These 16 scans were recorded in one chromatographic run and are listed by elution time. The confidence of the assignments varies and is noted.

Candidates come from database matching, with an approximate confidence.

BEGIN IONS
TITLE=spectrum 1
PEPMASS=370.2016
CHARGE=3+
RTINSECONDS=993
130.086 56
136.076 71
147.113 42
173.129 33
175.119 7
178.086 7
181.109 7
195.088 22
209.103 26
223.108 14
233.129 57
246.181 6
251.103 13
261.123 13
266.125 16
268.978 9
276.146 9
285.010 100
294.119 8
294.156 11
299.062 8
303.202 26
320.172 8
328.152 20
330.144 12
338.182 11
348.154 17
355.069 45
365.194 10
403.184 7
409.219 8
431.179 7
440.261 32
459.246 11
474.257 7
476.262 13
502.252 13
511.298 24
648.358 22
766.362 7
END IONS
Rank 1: PYSIHAHGVK (firm, 99%)
Theoretical neutral mass: 1107.5825 Da
Peaks accounted for:
136.076 → Imm-Y
233.129 → a2
130.086 → y1-NH3
147.113 → y1
440.261 → y4
303.202 → y3
209.103 → internal HA
511.298 → y5
195.088 → internal HG
648.358 → y6
348.154 → b3
266.125 → internal AHG
223.108 → internal YS-CO
261.123 → b2
251.103 → internal YS
330.144 → b3-H2O
294.156 → internal HGV
459.246 → internal IHAH
338.182 → internal SIH
365.194 → internal AHGV
409.219 → internal SIHA
320.172 → internal SIH-H2O
181.109 → internal HA-CO
403.184 → internal HAHG
246.181 → y2

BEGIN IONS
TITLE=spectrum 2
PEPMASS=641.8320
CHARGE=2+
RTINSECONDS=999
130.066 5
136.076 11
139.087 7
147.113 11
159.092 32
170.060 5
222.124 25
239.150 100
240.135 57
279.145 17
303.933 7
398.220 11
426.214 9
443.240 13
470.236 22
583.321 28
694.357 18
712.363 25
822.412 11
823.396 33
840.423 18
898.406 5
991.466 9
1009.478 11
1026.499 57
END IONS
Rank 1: QKWQELH(+57.02)EK (tentative, 55%); QKWQELHE(+57.02)K (speculative, 20%); none of these (speculative, 25%)
Same sequence; the site is what is uncertain.
Peaks accounted for, assuming the first:
239.150 → b2-H2O
1026.499 → y7
240.135 → b2-NH3
823.396 → y6-NH3
159.092 → Imm-W
583.321 → y4
712.363 → y5
470.236 → y3
840.423 → y6
694.357 → y5-H2O
443.240 → b3
1009.478 → y7-NH3
822.412 → y6-H2O
147.113 → y1
426.214 → b3-NH3

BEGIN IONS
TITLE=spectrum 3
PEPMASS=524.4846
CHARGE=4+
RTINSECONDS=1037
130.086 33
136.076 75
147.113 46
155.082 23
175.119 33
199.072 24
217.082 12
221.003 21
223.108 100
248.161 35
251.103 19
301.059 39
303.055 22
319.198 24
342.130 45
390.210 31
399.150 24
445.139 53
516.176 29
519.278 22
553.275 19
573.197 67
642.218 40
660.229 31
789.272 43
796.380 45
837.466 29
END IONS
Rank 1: M(+15.99)AD(-18.01)EAGSEAGPEDPRGAHATK (speculative, 10%); M(+15.99)ADE(-18.01)AGSEAGPEDPRGAHATK (speculative, 10%); M(+15.99)ADEAGSEAGPED(-18.01)PRGAHATK (speculative, 5%); M(+15.99)ADEAGS(-18.01)EAGPEDPRGAHATK (speculative, 5%); none of these (fair, 70%)
Same sequence; the site is what is uncertain.
Peaks accounted for, assuming the first:
573.197 → b6
445.139 → b4
147.113 → y1
342.130 → internal PED
789.272 → b8
642.218 → b7-H2O
248.161 → y2
130.086 → y1-NH3
660.229 → b7
837.466 → y8
516.176 → b5
319.198 → y3
399.150 → internal GPED
199.072 → internal SE-H2O
155.082 → b2-CH4SO
519.278 → internal PRGAH
217.082 → internal SE

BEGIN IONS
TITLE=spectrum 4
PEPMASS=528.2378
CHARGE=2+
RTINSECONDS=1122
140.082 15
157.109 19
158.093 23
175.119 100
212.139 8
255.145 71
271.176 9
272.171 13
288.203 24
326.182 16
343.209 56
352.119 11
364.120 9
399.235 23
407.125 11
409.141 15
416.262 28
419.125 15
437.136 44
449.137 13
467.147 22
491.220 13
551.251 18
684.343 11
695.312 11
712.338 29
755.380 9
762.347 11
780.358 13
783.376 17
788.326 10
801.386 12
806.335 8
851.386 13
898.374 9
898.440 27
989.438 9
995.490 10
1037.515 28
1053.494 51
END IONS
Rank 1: SSTGPGEQLR with an aluminium ion in place of three protons (+23.958 Da) (unlocalised) (tentative, 40%); none of these (tentative, 60%)
Peaks accounted for:
175.119 → y1
416.262 → y3
288.203 → y2
158.093 → y1-NH3
399.235 → y3-NH3
157.109 → y1-H2O
551.251 → y4-H2O
780.358 → y7
762.347 → y7-H2O
271.176 → y2-NH3

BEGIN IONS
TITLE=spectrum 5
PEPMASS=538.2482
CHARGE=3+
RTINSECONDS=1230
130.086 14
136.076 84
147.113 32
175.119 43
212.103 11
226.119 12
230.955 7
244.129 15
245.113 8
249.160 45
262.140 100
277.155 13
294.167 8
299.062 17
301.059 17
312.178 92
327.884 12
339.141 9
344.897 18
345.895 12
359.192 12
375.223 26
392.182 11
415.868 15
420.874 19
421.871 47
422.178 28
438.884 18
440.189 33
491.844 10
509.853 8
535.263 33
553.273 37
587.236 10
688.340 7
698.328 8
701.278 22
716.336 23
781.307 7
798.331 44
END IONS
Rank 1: (+57.02)-GSHTLYVPNC(+57.02)DHR (tentative, 60%); GSH(+57.02)TLYVPNC(+57.02)DHR (speculative, 10%); none of these (speculative, 30%)
Same sequence; the site is what is uncertain.
Peaks accounted for, assuming the first:
312.178 → y2
136.076 → Imm-Y
249.160 → internal LY-CO
798.331 → y6
175.119 → y1
553.273 → b5
535.263 → b5-H2O
440.189 → b4
422.178 → b4-H2O
716.336 → b6
701.278 → y5
277.155 → internal LY
212.103 → internal PN
587.236 → y4
339.141 → b3
698.328 → b6-H2O
294.167 → y2-H2O
781.307 → y6-NH3
688.340 → a6

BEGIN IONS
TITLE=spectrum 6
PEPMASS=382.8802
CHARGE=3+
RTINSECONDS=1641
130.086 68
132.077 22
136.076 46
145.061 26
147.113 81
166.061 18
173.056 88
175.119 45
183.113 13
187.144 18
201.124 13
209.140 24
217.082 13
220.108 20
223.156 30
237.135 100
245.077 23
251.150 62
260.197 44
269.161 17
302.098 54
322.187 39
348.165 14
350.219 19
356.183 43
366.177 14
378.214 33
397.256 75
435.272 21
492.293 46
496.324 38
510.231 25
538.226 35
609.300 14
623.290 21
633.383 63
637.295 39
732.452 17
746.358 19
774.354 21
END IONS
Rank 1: IGDEVHVHLK (firm, 99%)
Theoretical neutral mass: 1145.6193 Da
Peaks accounted for:
147.113 → y1
397.256 → y3
130.086 → y1-NH3
633.383 → y5
302.098 → internal GDE
260.197 → y2
496.324 → y4
350.219 → internal VHL
732.452 → y6
366.177 → internal EVH
348.165 → internal EVH-H2O

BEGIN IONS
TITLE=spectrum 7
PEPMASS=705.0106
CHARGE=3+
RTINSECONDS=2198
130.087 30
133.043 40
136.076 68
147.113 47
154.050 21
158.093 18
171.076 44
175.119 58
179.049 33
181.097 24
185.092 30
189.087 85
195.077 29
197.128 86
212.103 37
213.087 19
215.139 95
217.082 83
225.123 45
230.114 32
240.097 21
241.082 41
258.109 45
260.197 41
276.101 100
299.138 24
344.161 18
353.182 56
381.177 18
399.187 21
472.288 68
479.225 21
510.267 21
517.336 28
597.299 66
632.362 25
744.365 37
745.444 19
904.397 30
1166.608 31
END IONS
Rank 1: ELQEMSTQGSNYIN(+0.98)KEIK (good, 85%); none of these (speculative, 15%)
Theoretical neutral mass: 2112.0045 Da
Peaks accounted for:
215.139 → a2
136.076 → Imm-Y
353.182 → b3-H2O
147.113 → y1
225.123 → b2-H2O
260.197 → y2
1166.608 → y10
130.087 → y1-NH3
517.336 → y4
632.362 → y5
745.444 → y6

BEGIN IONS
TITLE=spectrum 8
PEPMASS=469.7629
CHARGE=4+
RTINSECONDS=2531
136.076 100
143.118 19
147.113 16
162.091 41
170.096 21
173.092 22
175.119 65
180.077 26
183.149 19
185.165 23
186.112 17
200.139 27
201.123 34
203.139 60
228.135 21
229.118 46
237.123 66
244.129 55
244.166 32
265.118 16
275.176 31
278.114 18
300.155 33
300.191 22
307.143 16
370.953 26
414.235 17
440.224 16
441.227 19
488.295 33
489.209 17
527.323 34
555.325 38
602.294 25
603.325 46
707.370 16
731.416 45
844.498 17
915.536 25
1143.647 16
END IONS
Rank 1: GATYNIIVEALKDQK(+57.02)R (speculative, 35%); none of these (fair, 65%)
Peaks accounted for:
136.076 → Imm-Y
175.119 → y1
603.325 → y4
731.416 → y5
488.295 → y3
300.155 → internal VEA
602.294 → b6-H2O
915.536 → y7
844.498 → y6
489.209 → b5-H2O
1143.647 → y9

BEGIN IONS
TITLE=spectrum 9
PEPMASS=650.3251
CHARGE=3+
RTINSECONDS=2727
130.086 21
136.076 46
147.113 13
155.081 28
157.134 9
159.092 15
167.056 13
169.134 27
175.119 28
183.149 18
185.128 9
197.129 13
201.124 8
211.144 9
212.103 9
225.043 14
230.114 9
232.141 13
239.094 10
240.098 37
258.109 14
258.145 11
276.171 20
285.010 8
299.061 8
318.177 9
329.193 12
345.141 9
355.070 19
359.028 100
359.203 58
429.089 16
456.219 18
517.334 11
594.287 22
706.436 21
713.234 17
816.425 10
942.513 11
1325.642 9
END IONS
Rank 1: EQLGPVTQDFW(+15.99)DKLEK (speculative, 35%); none of these (fair, 65%)
Peaks accounted for:
240.098 → b2-H2O
130.086 → y1-NH3
159.092 → Imm-W
258.109 → b2
147.113 → y1
258.145 → y2-H2O
517.334 → y4
816.425 → y6-H2O
1325.642 → y10
230.114 → a2

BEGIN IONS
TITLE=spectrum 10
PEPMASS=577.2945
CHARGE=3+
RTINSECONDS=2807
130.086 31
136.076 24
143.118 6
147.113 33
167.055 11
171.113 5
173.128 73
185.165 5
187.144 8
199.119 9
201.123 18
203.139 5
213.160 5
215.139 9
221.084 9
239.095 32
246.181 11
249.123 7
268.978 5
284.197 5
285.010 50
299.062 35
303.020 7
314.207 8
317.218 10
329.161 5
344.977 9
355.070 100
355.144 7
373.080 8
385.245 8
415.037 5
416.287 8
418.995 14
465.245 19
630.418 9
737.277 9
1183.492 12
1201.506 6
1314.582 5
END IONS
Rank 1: SLQPGSEYTVTLVAVK + a calcium ion in place of two protons (+37.947 Da) (site open) (good, 90%)
Peaks accounted for:
173.128 → a2
147.113 → y1
130.086 → y1-NH3
136.076 → Imm-Y
465.245 → b5-H2O
201.123 → b2
1183.492 → b11-H2O
246.181 → y2
317.218 → y3
215.139 → internal TL
630.418 → y6
737.277 → b7
385.245 → internal TLVA
416.287 → y4
314.207 → internal VTL
187.144 → internal TL-CO
143.118 → internal VA-CO
1201.506 → b11
171.113 → internal VA
284.197 → internal LVA
1314.582 → b12
213.160 → internal LV
185.165 → internal LV-CO

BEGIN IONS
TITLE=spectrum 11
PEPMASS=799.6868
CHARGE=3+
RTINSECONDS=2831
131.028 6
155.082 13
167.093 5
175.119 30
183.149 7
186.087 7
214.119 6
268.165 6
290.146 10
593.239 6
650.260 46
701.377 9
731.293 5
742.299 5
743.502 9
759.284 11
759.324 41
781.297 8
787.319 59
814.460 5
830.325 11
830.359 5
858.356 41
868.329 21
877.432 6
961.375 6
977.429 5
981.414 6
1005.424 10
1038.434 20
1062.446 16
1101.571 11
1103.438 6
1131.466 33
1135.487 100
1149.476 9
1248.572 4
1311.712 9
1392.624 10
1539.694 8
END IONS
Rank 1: M(+15.99)YS(-18.01)VNGHAFGSLPGLSMC(+57.02)AEDR (good, 85%); none of these (speculative, 15%)
Theoretical neutral mass: 2396.0348 Da
Peaks accounted for:
1135.487 → y10
787.319 → b7
650.260 → b6
759.324 → a7
858.356 → b8
1131.466 → b11-H2O
175.119 → y1
868.329 → y7
1038.434 → y9
1062.446 → b10
155.082 → internal PG
1392.624 → y13
290.146 → y2
1005.424 → b9
1149.476 → b11
781.297 → y6
1539.694 → y14
268.165 → internal LPG
214.119 → internal VN
593.239 → b5
981.414 → y8
830.359 → a8
977.429 → a9
1248.572 → y11

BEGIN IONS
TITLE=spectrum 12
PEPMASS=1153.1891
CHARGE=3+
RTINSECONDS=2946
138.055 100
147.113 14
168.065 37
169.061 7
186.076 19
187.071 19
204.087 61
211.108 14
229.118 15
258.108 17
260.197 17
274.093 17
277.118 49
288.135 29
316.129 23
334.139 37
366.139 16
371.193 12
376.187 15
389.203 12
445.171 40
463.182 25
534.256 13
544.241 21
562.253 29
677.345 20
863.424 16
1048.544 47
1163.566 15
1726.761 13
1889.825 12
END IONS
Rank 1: EGFEVVQGSVSSTNFYSTC(+57.02)QSN(+0.98)GKWSNSELK (good, 90%)
Theoretical neutral mass: 3456.5416 Da
Peaks accounted for:
277.118 → internal FE
1048.544 → y9
445.171 → b4-H2O
334.139 → b3
562.253 → b5
463.182 → b4
316.129 → b3-H2O
544.241 → b5-H2O
677.345 → y6
187.071 → b2
260.197 → y2
863.424 → y7
376.187 → internal FEV
229.118 → internal EV
1163.566 → y10
147.113 → y1
211.108 → internal EV-H2O
534.256 → a5
1726.761 → y15
1889.825 → y16
169.061 → b2-H2O

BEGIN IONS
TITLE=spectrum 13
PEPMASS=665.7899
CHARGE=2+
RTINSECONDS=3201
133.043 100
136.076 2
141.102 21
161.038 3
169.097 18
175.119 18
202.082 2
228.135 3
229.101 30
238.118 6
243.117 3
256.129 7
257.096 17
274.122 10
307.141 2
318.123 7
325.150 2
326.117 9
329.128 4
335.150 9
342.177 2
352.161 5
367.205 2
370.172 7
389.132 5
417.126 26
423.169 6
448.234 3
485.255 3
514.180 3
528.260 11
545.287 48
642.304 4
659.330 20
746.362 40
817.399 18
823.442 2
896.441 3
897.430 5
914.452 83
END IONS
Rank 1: not identified

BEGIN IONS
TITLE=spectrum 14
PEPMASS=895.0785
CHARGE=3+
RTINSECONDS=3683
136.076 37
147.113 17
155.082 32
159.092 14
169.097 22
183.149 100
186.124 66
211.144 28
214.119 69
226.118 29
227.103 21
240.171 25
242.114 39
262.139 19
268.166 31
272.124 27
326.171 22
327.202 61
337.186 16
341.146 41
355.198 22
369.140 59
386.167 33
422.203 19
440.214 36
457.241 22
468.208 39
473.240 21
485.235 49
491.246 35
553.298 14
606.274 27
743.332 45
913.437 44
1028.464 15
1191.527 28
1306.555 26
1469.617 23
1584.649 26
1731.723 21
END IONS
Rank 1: N(+0.98)GVNVISGPIFDYDYDGLHDTQDK (good, 90%)
Theoretical neutral mass: 2682.2086 Da
Peaks accounted for:
183.149 → internal PI-CO
214.119 → internal VN
186.124 → internal VN-CO
327.202 → internal NVI
369.140 → b4-NH3
485.235 → b5
743.332 → y6
913.437 → y8
242.114 → internal SGP
468.208 → b5-NH3
136.076 → Imm-Y
491.246 → y4
386.167 → b4
155.082 → internal GP
268.166 → internal GPI
211.144 → internal PI
1191.527 → y10
606.274 → y5
272.124 → b3
1584.649 → y13
1306.555 → y11
1469.617 → y12
457.241 → a5
355.198 → internal ISGP
1731.723 → y14
473.240 → y4-H2O
262.139 → y2
147.113 → y1
1028.464 → y9

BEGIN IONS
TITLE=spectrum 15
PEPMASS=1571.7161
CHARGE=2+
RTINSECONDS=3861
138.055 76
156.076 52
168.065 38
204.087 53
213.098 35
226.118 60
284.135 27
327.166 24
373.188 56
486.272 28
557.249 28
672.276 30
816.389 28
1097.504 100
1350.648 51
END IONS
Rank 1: DTSSGGTGQPQFISQDWPGVPTQVDAAMAGH (tentative, 60%); none of these (tentative, 40%)
Peaks accounted for:
1097.504 → y11
226.118 → internal QP
373.188 → internal PQF
156.076 → y1
1350.648 → y14
213.098 → y2
672.276 → y7
557.249 → y6
486.272 → internal PQFI
284.135 → y3
327.166 → internal PTQ

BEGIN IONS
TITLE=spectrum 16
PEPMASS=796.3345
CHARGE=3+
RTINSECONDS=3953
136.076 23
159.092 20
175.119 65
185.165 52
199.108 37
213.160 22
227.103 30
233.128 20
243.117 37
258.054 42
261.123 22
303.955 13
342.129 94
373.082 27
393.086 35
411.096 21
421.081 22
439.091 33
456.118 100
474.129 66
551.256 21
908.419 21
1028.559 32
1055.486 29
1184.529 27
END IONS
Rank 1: C(+57.02)N(-17.03)DTIPEDFQEFQTQNFDR (tentative, 40%); none of these (tentative, 60%)
Peaks accounted for:
456.118 → b4-H2O
342.129 → internal PED
474.129 → b4
175.119 → y1
258.054 → b2
199.108 → internal PE-CO
227.103 → internal PE
1055.486 → y8
373.082 → b3
1184.529 → y9
908.419 → y7
551.256 → y4

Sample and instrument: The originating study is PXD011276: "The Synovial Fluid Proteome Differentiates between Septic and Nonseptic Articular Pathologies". The material is from Equus caballus. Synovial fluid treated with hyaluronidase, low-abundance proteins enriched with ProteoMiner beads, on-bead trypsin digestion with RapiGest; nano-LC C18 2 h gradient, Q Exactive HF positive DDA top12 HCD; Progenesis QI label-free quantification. Conditions of this sample: material: synovial fluid; health: osteochondrosis; extract: ProteoMiner low-abundance protein enrichment, on-bead tryptic digest. Peptides were produced with trypsin as the protease.